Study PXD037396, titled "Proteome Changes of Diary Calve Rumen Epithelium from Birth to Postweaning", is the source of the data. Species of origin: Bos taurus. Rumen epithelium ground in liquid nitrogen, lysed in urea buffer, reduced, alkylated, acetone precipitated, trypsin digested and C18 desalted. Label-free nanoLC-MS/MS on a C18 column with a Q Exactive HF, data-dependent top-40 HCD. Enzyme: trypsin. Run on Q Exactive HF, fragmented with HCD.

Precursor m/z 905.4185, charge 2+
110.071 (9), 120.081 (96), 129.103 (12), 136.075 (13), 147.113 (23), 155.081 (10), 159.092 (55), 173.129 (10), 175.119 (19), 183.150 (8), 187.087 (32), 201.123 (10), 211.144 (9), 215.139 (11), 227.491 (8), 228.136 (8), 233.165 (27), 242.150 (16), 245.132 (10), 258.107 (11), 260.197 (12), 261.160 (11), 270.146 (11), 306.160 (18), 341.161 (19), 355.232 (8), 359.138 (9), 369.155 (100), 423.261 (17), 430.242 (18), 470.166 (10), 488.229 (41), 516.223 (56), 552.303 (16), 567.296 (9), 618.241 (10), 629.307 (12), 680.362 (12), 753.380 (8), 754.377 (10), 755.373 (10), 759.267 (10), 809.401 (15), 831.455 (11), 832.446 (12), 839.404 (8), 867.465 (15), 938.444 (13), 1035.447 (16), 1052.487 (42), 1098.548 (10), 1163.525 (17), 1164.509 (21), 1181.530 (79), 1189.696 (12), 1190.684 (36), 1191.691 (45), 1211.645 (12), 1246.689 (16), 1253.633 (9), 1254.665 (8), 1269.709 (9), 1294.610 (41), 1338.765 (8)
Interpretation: (-17.03)-QAWFIENEEQEYIK
Estimated confidence: firm, 99%
Chemical formula: C84H116N18O27
Matched intensity: 60%
Backbone bonds with an ion: 11 of 13
Ion assignments: b3 (369.155); immonium F (120.081); y9 (1181.530); b4 (516.223); immonium W (159.092); y8 (1052.487); y10 (1294.610); a4 (488.229); internal-FI-CO (233.165); y1 (147.113); y9-NH3 (1164.509); a3 (341.161); y9-H2O (1163.525); y3 (423.261); y4 (552.303); y6 (809.401); y7 (938.444); immonium Y (136.075); y2 (260.197); y1-H2O (129.103); b5 (629.307); y5 (680.362); internal-FI (261.160); internal-EQ (258.107); a2 (155.081)